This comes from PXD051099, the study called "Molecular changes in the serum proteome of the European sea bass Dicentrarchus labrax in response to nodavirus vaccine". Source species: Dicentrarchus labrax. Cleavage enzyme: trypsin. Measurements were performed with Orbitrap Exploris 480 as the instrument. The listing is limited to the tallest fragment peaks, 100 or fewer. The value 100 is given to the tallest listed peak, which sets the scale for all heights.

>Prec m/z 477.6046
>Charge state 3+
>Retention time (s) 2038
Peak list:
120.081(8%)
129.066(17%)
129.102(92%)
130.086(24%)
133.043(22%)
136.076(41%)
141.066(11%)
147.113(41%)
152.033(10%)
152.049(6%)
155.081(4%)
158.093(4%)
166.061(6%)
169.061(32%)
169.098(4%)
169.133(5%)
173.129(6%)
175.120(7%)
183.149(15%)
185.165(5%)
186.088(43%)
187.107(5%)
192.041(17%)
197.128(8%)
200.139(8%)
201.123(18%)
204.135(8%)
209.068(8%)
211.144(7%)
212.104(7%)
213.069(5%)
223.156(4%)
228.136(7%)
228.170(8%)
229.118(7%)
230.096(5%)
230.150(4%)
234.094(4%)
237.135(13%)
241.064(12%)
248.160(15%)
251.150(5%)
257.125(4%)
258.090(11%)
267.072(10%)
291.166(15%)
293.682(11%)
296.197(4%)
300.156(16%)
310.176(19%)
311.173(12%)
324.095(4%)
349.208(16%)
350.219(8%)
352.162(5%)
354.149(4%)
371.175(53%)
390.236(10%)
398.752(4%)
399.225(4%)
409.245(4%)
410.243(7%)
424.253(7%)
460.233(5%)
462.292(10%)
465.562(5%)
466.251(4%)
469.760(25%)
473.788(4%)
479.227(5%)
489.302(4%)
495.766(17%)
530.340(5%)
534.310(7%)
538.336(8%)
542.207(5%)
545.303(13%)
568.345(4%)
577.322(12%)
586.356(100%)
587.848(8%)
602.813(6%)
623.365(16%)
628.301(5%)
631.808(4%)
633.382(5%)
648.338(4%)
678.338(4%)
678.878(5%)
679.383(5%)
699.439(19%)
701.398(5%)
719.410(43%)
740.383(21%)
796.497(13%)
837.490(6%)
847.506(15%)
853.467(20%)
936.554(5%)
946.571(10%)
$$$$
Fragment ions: 129.102 -> y1-H2O, 130.086 -> y1-NH3, 136.076 -> imm(Y), 147.113 -> y1, 158.093 -> a2, 169.061 -> b2-NH3, 186.088 -> b2, 257.125 -> b3, 300.156 -> int. ADI, 310.176 -> y2, 311.173 -> int. PNV, 399.225 -> int. ADIV, 409.245 -> y3, 410.243 -> int. PNVV, 424.253 -> y7^2, 473.788 -> y8^2, 587.848 -> y10^2, 623.365 -> y11^2, 678.878 -> y12-NH3^2, 679.383 -> y12-NH3^2 iso1, 719.410 -> y6, 847.506 -> y7, 946.571 -> y8
Proposed peptides: {"GQADIVKPNVVYK": 0.99}
PTMs: none
Molecular formula: C65H107N17O19
Monoisotopic mass: 1429.7929 Da
Precursor error: -0.7 ppm
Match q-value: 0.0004
Protein match: Ig-like domain-containing protein (A0A8C4IS96)
Position in protein: 221-233
Observed mass: 1429.792 Da
Termini: one end was not made by the enzyme